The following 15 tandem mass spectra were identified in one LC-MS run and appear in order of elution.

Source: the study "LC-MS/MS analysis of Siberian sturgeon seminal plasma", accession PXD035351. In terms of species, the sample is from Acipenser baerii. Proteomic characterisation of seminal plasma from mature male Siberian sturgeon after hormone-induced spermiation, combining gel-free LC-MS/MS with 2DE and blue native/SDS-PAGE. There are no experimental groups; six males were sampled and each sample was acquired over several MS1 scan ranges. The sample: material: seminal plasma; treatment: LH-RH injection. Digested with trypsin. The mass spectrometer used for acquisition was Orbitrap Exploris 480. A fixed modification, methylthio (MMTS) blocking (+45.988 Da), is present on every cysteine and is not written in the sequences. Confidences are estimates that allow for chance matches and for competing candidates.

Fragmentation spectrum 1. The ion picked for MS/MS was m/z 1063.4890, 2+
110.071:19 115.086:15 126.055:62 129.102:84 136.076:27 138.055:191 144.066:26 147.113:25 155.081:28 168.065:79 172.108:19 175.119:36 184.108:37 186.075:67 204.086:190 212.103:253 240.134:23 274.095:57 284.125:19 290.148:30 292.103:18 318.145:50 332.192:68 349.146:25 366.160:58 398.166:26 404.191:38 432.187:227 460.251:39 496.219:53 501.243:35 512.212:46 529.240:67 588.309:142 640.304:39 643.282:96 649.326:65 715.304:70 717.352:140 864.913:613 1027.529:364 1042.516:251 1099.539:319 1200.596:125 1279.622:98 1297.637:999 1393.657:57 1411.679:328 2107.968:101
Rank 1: DAPNPGYNPTGPEVEGAQGGAK 0.99
Chemical formula: C90H136N26O34
Annotation: y1 at 147.113; y4 at 332.192; y5 at 460.251; y7 at 588.309; y8 at 717.352; y11 at 1042.516; y12 at 1099.539; y13 at 1200.596; y14 at 1297.637; y14++ at 649.326; y15 at 1411.679; y18++ at 864.913; b3 at 284.125; b4 at 398.166; b7 at 715.304; y1-H2O at 129.102; y14-H2O at 1279.622; int PG at 155.081; int PN-CO at 184.108; int PN at 212.103; int PGY at 318.145; int NPGY at 432.187; int PNPGY at 529.240; int PNPGYN at 643.282; immonium Y at 136.076

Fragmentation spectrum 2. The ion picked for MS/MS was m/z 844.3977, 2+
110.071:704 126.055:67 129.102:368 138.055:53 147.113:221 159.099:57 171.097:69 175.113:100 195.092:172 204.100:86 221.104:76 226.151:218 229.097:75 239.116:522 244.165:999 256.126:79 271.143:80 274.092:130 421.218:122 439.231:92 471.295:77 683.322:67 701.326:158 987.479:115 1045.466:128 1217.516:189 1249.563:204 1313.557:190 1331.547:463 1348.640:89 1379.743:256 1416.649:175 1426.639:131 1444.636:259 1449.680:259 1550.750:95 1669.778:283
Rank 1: HTTVFDNTEGDNIPK 0.99
Chemical formula: C72H110N20O27
Annotation: y1 at 147.113; y2 at 244.165; y4 at 471.295; y9 at 987.479; y11 at 1249.563; y12 at 1348.640; y13 at 1449.680; y14 at 1550.750; b2 at 239.116; b4 at 439.231; b6 at 701.326; b9 at 1045.466; b11 at 1217.516; b12 at 1331.547; b13 at 1444.636; y1-H2O at 129.102; b2-H2O at 221.104; b4-H2O at 421.218; b6-H2O at 683.322; b12-H2O at 1313.557; b13-H2O at 1426.639; a13 at 1416.649; immonium H at 110.071

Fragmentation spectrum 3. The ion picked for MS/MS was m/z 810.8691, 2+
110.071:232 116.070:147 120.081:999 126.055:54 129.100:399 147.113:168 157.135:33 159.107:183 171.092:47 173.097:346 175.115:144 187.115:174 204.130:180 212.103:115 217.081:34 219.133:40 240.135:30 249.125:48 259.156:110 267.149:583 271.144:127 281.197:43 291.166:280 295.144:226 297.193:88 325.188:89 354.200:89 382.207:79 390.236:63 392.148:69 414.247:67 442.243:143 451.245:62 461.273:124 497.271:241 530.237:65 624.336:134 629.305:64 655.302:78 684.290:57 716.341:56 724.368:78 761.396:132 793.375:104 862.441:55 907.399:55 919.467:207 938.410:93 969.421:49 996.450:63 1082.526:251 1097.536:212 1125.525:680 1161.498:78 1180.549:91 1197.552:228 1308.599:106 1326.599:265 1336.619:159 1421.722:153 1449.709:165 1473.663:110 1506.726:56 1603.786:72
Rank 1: FFEDYGTHYAVSGK 0.99
Chemical formula: C76H101N17O23
Annotation: y1 at 147.113; y3 at 291.166; y4 at 390.236; y5 at 461.273; y6 at 624.336; y7 at 761.396; y8 at 862.441; y9 at 919.467; y10 at 1082.526; y11 at 1197.552; y12 at 1326.599; y13 at 1473.663; b2 at 295.144; a2 at 267.149; int FED at 392.148; immonium H at 110.071; immonium F at 120.081

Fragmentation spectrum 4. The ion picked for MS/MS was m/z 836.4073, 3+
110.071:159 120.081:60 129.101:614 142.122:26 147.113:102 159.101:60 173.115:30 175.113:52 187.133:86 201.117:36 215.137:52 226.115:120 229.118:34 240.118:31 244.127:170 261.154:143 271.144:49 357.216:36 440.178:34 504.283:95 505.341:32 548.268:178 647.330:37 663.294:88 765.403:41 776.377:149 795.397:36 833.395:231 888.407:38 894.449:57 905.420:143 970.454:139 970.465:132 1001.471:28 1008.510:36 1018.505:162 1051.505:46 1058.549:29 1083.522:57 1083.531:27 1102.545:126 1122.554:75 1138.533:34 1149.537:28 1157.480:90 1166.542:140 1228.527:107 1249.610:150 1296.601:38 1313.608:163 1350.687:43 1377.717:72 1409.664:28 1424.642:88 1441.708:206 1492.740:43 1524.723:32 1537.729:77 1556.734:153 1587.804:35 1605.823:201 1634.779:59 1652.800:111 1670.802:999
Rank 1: [Gln->pyro-Glu]-QQPDGTFREDAPVIHGEMVGGQR 0.90
Chemical formula: C106H163N33O36S
Annotation: y6 at 647.330; y7 at 776.377; y8 at 833.395; y9 at 970.454; y10 at 1083.531; y13 at 1350.687; b10 at 1157.480; b11 at 1228.527; b12++ at 663.294; b13 at 1424.642; b14 at 1537.729; immonium H at 110.071; immonium F at 120.081
Probable co-eluting peptide: IDKFM[Oxidation]LELDGTENK (2+), giving y1 at 147.113; b2 at 229.118; y2 at 261.154; b3 at 357.216; b4 at 504.283; y5 at 548.268; y8 at 905.420; y9 at 1018.505

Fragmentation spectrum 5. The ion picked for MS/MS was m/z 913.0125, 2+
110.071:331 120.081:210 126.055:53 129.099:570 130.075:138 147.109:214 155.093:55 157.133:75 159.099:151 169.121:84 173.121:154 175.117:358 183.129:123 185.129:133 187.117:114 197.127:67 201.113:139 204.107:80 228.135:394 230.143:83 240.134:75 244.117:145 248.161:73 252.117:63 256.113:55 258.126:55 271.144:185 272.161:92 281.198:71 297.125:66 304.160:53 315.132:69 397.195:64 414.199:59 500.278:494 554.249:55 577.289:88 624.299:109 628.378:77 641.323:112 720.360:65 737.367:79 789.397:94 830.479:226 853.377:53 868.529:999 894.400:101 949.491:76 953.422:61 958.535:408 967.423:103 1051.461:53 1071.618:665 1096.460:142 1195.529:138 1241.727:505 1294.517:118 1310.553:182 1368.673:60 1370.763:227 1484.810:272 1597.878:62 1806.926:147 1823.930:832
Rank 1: INLNEGIIQTTKPLDR 0.99
Chemical formula: C79H137N23O26
Annotation: y1 at 175.117; y4 at 500.278; y5 at 628.378; y7 at 830.479; y8 at 958.535; y9 at 1071.618; y11 at 1241.727; y12 at 1370.763; y13 at 1484.810; y14 at 1597.878; b2 at 228.135; b6 at 641.323; b6-NH3 at 624.299; int LNEG at 414.199

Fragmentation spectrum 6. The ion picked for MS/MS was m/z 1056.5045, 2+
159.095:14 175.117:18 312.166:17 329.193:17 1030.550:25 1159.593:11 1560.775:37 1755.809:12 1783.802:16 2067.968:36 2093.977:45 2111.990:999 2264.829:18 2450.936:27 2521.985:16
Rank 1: GTTYEGGMREPAIAYWPGR 0.90
Chemical formula: C94H138N26O28S
Annotation: y1 at 175.117; y3 at 329.193; y9 at 1030.550; y10 at 1159.593; y14 at 1560.775; b16 at 1783.802; y3-NH3 at 312.166; a16 at 1755.809; parent at 2111.990; immonium W at 159.095

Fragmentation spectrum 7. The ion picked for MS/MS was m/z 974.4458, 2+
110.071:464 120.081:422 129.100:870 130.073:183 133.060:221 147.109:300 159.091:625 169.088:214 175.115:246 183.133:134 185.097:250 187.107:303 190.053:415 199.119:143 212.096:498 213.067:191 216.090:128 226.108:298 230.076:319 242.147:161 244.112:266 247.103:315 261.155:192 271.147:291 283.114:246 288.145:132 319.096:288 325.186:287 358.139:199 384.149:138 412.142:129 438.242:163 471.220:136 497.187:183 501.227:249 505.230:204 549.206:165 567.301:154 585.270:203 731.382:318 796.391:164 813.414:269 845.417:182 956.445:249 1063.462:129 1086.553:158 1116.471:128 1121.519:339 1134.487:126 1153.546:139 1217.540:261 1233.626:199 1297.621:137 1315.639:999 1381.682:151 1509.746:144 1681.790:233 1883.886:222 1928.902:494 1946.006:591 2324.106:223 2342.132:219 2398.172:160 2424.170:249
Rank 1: [Acetyl]-M[Oxidation]EWKPMEINPEMLNK 0.90
Chemical formula: C85H134N20O26S3
Annotation: y2 at 261.155; y6 at 731.382; y7 at 845.417; y11 at 1315.639; b1 at 190.053; b2 at 319.096; b9 at 1217.540; y11-H2O at 1297.621; int INP at 325.186; int PMEIN at 585.270; immonium W at 159.091

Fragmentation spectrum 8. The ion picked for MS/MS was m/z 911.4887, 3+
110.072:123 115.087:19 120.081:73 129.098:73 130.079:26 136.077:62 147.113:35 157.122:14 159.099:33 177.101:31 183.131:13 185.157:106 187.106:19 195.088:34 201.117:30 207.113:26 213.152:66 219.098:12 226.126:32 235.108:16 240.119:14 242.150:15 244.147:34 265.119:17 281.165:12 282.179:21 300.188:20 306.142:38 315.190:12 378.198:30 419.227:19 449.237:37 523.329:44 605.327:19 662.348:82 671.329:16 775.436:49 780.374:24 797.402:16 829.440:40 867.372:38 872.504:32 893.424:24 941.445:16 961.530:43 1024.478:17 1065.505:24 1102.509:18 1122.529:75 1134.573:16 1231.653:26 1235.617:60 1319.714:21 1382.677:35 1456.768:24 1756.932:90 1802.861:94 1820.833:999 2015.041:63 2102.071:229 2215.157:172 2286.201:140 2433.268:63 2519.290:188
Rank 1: VLSFALSEEVRPQDTVSVIGGVAGSSK 0.99
Chemical formula: C119H198N32O41
Annotation: y1 at 147.113; y4 at 378.198; y5 at 449.237; y7 at 605.327; y8 at 662.348; y9 at 775.436; y11 at 961.530; y17++ at 829.440; y18 at 1756.932; y20 at 2015.041; y21 at 2102.071; y22 at 2215.157; y23 at 2286.201; y24 at 2433.268; b3 at 300.188; b11 at 1231.653; b13 at 1456.768; b3-H2O at 282.179; int LSFA at 419.227; immonium F at 120.081

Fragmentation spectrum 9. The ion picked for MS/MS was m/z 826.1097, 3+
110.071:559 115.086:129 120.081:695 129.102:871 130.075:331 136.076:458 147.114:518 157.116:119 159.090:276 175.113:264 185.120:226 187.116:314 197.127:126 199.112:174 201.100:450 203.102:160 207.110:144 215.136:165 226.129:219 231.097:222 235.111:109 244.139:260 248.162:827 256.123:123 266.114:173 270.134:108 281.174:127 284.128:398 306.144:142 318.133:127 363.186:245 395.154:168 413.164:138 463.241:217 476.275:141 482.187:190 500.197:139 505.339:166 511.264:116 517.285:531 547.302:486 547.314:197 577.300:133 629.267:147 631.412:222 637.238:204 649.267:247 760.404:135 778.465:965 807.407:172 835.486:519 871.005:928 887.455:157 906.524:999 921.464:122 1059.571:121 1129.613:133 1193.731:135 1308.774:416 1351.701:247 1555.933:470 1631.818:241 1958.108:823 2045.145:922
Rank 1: EATESFAANPILYRPVAVALDTK 0.90
Chemical formula: C112H178N28O35
Annotation: y1 at 147.114; y2 at 248.162; y3 at 363.186; y4 at 476.275; y5 at 547.314; y14 at 1555.933; y14++ at 778.465; y15++ at 835.486; y16++ at 871.005; y17++ at 906.524; y1-H2O at 129.102; y21-H2O++ at 1129.613; b3-H2O at 284.128; b4-H2O at 413.164; b5-H2O at 500.197; int SFA at 306.144; int TES at 318.133; immonium F at 120.081; immonium Y at 136.076

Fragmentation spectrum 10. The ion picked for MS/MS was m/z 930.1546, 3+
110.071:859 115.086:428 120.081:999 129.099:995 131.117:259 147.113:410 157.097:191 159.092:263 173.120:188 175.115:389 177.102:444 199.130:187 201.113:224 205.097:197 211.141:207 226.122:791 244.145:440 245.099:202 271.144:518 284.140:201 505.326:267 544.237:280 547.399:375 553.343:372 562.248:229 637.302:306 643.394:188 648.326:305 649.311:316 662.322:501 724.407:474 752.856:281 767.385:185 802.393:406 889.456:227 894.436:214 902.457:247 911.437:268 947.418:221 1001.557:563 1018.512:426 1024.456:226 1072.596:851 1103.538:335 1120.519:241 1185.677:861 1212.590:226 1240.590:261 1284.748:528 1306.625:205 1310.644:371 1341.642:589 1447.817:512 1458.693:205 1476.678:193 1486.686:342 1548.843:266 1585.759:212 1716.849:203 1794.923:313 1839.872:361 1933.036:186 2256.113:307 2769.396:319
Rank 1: GSSGTKQEVTQHTYVLAGLQNMLGLR 0.90
Chemical formula: C119H198N36O39S
Annotation: y9 at 1001.557; y10 at 1072.596; y11 at 1185.677; y12 at 1284.748; y13 at 1447.817; y13++ at 724.407; y14 at 1548.843; b11 at 1103.538; b12 at 1240.590; b13 at 1341.642; b14++ at 752.856; b15++ at 802.393; b16 at 1716.849; b17++ at 894.436; b13-H2O++ at 662.322; b14-H2O at 1486.686; b15-H2O at 1585.759; a12 at 1212.590; immonium H at 110.071

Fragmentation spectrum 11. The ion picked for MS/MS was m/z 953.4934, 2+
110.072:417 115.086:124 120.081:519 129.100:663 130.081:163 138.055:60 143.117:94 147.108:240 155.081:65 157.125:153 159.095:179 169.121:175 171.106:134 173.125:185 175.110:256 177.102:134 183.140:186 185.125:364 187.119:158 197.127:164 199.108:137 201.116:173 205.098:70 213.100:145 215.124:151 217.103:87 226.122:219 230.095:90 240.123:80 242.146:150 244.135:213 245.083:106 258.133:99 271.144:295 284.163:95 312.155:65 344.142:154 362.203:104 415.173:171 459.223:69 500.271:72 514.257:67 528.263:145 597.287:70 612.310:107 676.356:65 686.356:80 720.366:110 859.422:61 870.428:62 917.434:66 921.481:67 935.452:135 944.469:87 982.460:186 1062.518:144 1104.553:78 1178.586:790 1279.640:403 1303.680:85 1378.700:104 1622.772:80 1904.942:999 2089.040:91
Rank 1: IAVDEVTPVFDNIMSQK 0.90
Chemical formula: C84H136N20O28S
Annotation: y3 at 362.203; y6 at 720.366; y8 at 982.460; y10 at 1178.586; y11 at 1279.640; y12 at 1378.700; y14 at 1622.772; b2 at 185.125; b5 at 528.263; a5 at 500.271; parent-H2O++ at 944.469; int VDE at 344.142; int PVFD at 459.223; immonium F at 120.081

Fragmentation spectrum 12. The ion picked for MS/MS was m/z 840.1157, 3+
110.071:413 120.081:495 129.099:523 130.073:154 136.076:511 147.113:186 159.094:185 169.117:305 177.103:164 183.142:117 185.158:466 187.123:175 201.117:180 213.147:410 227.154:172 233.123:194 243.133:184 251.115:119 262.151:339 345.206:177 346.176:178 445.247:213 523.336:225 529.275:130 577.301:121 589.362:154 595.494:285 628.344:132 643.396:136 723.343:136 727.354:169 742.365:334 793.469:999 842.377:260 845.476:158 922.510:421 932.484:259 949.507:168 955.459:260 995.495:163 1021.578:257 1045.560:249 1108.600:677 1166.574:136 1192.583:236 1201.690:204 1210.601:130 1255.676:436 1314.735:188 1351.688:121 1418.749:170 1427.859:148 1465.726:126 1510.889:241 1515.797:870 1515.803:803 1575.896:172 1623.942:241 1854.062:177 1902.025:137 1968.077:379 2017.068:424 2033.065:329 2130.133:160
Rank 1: LVYSILEGQPYFSVEPHTGIIR 0.90
Chemical formula: C118H180N28O33
Annotation: y7 at 793.469; y8 at 922.510; y9 at 1021.578; y11 at 1255.676; y11++ at 628.344; y12 at 1418.749; y13 at 1515.797; b4-H2O at 445.247; immonium H at 110.071; immonium F at 120.081; immonium Y at 136.076

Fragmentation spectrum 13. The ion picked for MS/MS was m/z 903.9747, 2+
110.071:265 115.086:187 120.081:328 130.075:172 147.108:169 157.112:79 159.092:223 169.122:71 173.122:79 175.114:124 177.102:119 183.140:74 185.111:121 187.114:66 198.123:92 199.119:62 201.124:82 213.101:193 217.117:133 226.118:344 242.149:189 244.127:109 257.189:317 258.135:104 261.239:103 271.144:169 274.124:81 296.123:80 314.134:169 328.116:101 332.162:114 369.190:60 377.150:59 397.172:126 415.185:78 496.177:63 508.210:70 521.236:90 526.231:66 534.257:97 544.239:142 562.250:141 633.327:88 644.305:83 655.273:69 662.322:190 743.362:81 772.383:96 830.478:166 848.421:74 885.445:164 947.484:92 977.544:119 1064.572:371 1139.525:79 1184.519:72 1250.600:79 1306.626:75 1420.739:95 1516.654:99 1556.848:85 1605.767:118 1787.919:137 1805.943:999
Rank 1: WSIENISFGSGGALLQK 0.90
Chemical formula: C82H127N21O25
Annotation: y9 at 830.478; y10 at 977.544; y11 at 1064.572; y14 at 1420.739; b6 at 743.362; b13 at 1306.626; b3-H2O at 369.190; immonium F at 120.081; immonium W at 159.092

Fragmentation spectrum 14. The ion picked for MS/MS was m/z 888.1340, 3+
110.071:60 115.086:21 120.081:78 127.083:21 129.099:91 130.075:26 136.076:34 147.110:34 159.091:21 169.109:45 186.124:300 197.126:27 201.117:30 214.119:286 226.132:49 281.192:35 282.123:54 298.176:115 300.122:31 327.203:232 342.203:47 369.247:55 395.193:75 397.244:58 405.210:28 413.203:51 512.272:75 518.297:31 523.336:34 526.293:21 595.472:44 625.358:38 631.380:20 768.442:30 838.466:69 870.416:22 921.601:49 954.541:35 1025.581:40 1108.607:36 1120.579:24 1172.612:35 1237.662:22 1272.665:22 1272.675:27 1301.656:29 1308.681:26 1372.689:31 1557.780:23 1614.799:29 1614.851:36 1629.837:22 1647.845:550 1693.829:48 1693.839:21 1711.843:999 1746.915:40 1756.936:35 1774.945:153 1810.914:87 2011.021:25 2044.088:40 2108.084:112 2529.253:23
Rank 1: NVLIDPSLVPGGGAAEM[Oxidation]AVSHLLTER 0.99
Chemical formula: C115H192N32O38S
Annotation: y3 at 405.210; y4 at 518.297; y5 at 631.380; y6 at 768.442; y8 at 954.541; y9 at 1025.581; y10 at 1172.612; y11 at 1301.656; y12 at 1372.689; y15 at 1557.780; y16 at 1614.799; y17 at 1711.843; y18 at 1810.914; y20 at 2011.021; y21 at 2108.084; b2 at 214.119; b3 at 327.203; y10-CH4SO at 1108.607; y11-CH4SO at 1237.662; y17-CH4SO at 1647.845; y17-H2O at 1693.829; y18-CH4SO at 1746.915; y21-CH4SO at 2044.088; b23-H2O++ at 1120.579; a2 at 186.124; int PSL at 298.176; int DPS at 300.122; int LID at 342.203; int PSLV at 397.244; int IDPS at 413.203; immonium H at 110.071

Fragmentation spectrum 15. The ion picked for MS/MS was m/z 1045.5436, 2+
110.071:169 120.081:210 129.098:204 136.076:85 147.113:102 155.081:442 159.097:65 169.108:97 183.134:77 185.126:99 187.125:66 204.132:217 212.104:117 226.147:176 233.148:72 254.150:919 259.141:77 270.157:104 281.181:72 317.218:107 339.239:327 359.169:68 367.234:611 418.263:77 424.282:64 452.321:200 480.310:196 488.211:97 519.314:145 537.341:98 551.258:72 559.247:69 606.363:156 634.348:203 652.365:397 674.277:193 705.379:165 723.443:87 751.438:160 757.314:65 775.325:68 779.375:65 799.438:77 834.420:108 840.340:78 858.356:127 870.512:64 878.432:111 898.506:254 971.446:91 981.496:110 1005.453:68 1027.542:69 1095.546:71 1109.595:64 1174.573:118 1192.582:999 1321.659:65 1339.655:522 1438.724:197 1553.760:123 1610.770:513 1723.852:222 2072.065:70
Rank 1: PGVLLGDVFPNFEADTTIGK 0.99
Chemical formula: C96H148N22O30
Annotation: y1 at 147.113; y2 at 204.132; y3 at 317.218; y4 at 418.263; y5 at 519.314; y6 at 634.348; y7 at 705.379; y8 at 834.420; y9 at 981.496; y10 at 1095.546; y11 at 1192.582; y12 at 1339.655; y13 at 1438.724; y14 at 1553.760; y15 at 1610.770; y16 at 1723.852; b2 at 155.081; b3 at 254.150; b4 at 367.234; b6 at 537.341; b7 at 652.365; b8 at 751.438; b9 at 898.506; b11 at 1109.595; y11-H2O at 1174.573; y12-H2O at 1321.659; a4 at 339.239; a8 at 723.443; a9 at 870.512; int PN at 212.104; int FPN at 359.169; int PNFE at 488.211; int PNFEA at 559.247; int PNFEAD at 674.277; immonium F at 120.081